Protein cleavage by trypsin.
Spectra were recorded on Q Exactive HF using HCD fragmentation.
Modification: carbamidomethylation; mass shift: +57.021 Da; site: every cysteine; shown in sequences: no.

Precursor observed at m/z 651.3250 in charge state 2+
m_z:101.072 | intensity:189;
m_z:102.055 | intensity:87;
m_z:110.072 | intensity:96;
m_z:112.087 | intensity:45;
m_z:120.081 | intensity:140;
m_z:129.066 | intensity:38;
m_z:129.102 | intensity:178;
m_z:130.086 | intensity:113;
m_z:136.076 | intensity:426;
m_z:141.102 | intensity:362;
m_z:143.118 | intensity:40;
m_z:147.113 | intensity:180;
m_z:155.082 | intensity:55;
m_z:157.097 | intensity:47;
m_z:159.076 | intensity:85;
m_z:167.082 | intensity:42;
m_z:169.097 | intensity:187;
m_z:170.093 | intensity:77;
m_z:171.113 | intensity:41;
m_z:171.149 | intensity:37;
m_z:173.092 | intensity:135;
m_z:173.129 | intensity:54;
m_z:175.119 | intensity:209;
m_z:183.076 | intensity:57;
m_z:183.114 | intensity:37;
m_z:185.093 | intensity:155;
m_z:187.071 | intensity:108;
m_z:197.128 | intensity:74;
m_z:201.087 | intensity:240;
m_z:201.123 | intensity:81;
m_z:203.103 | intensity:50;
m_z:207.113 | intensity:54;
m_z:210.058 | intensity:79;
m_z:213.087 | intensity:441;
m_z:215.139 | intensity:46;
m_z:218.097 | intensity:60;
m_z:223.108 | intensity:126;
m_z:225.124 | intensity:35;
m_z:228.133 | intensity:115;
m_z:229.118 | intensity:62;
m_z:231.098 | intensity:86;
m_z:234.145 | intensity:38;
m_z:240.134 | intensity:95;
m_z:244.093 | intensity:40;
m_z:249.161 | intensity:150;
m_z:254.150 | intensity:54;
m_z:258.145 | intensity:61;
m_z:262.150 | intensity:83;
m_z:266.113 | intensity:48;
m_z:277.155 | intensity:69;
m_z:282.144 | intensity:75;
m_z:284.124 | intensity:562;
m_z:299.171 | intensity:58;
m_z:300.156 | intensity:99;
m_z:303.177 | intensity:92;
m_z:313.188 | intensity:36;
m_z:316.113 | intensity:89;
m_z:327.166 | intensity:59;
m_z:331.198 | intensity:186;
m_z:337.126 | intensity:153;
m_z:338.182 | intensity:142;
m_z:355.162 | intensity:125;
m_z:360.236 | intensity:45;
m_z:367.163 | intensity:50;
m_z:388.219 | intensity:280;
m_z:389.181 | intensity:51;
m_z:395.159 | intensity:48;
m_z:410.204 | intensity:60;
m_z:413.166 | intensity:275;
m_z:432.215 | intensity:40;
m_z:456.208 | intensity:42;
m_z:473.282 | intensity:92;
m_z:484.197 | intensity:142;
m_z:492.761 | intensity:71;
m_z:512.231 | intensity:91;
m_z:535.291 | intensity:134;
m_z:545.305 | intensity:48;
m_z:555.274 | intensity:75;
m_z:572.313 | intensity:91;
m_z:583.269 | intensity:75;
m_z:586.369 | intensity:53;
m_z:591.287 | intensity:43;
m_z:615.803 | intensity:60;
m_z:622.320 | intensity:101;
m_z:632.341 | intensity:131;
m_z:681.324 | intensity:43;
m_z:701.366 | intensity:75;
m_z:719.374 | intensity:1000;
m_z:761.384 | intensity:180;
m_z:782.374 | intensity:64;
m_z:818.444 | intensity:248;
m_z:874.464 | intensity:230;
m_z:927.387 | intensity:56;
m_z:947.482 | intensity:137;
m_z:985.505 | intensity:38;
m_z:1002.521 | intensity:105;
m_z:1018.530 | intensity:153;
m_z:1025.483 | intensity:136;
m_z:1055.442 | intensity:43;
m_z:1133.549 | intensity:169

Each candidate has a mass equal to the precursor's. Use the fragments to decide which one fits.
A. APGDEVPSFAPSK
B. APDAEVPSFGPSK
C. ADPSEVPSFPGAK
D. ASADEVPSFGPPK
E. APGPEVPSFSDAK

B
Totals of matched b and y ions: 6 for A, 17 for B, 5 for C, 5 for D and 4 for E.

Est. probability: 0.99
Fragment annotation:
mz,ion
102.055,Imm-E
120.081,Imm-F
129.102,y1-18
130.086,y1-17
141.102,a2
147.113,y1
169.097,b2
234.145,y2
266.113,b3-18
282.144,internal AEV-18
284.124,b3
300.156,internal AEV
313.188,y3-18
316.113,internal DAE
327.166,a4
331.198,y3
355.162,b4
388.219,y4
389.181,internal PSFG
413.166,internal PDAE
456.208,a5
484.197,b5
535.291,y5
555.274,a6
583.269,b6
615.803,y12^2
622.320,y6
701.366,y7-18
719.374,y7
818.444,y8
947.482,y9
1018.530,y10
1133.549,y11